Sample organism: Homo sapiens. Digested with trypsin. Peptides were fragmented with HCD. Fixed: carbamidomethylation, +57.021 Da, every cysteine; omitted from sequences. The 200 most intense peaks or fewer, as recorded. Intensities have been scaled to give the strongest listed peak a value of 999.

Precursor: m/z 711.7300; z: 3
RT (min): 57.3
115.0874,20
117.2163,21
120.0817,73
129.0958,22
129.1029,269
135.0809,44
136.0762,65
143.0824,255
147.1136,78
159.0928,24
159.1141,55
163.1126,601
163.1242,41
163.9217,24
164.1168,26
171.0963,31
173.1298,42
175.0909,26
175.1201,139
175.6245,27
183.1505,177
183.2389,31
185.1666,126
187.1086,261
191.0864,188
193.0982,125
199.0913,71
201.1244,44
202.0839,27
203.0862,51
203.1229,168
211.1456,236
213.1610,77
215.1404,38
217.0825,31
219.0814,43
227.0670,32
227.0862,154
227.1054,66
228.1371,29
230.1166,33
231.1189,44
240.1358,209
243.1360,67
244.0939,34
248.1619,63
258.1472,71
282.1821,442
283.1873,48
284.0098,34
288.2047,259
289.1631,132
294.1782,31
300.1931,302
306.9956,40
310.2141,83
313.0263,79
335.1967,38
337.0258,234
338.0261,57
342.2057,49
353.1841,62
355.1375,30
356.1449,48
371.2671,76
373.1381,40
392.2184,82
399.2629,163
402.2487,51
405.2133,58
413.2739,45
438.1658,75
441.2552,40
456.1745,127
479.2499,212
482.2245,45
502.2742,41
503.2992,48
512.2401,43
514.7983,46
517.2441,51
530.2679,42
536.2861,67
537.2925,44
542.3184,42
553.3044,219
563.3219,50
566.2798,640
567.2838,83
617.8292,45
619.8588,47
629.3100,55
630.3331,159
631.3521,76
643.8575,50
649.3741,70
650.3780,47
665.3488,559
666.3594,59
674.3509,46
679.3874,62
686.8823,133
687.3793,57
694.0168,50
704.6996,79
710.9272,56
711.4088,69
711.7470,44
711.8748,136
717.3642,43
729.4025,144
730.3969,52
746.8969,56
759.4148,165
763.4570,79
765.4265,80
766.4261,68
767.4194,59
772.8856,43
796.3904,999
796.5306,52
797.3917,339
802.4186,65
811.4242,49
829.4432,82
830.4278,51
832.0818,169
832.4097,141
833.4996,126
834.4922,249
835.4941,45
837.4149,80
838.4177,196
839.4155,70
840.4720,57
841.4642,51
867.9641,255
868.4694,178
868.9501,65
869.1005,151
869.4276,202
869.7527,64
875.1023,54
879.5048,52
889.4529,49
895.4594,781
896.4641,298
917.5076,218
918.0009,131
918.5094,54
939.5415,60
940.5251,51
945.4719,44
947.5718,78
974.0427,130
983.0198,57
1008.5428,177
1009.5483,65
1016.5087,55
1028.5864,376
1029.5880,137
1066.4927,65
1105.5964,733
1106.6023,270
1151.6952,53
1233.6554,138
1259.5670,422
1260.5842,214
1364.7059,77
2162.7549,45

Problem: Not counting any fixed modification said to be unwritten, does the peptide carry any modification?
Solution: The answer is no.

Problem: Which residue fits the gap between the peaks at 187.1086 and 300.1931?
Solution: Taking the difference yields 113.0845, in agreement with leucine or isoleucine (L/I), residue mass 113.0841.

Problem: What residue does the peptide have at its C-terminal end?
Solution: Lysine, written K.

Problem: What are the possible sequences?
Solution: VSLVLEKMQPLVMVSSGSTK
Reliability: almost certain, 99%

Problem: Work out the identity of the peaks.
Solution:
y1-H2O 129.1029
y1 147.1136
y3-H2O++ 159.0928
a2 159.1141
internal SL-CO 173.1298
internal PL-CO 183.1505
internal LV-CO 185.1666
b2 187.1086
internal SL 201.1244
internal PL 211.1456
internal LV 213.1610
internal LE-CO 215.1404
y5-H2O++ 231.1189
internal EK-H2O 240.1358
internal LE 243.1360
y2 248.1619
internal EK 258.1472
b3-H2O 282.1821
b3-H2O iso1 283.1873
b3 300.1931
internal PLV 310.2141
y3 335.1967
internal VLE 342.2057
a4 371.2671
y4 392.2184
b4 399.2629
internal PLVM 441.2552
y5 479.2499
internal LEKM 502.2742
b9++ 514.7983
internal EKMQ 517.2441
y11++ 553.3044
b10++ 563.3219
y6 566.2798
y6 iso1 567.2838
b11++ 619.8588
y7 665.3488
y14++ 746.8969
y8 796.3904
y8 iso1 797.3917
y15-H2O++ 802.4186
y15++ 811.4242
y16++ 867.9641
y16++ iso1 868.4694
y9 895.4594
y9 iso1 896.4641
y17++ 917.5076
y18++ 974.0427
y10 1008.5428
y10 iso1 1009.5483
b9 1028.5864
b9 iso1 1029.5880
y11 1105.5964
y11 iso1 1106.6023
y12 1233.6554
y13 1364.7059

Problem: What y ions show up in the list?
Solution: y1, y2, y3, y4, y5, y6, y7, y8, y9, y10, y11, y12, y13, y14, y15, y16, y17 and y18.

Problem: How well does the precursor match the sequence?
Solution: Taking 711.7268 as the calculated m/z, the error equals +4.5 ppm.

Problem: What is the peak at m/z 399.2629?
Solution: The signal at m/z 399.2629 corresponds to b4, namely the first 4 residues (VSLV), charge 1+.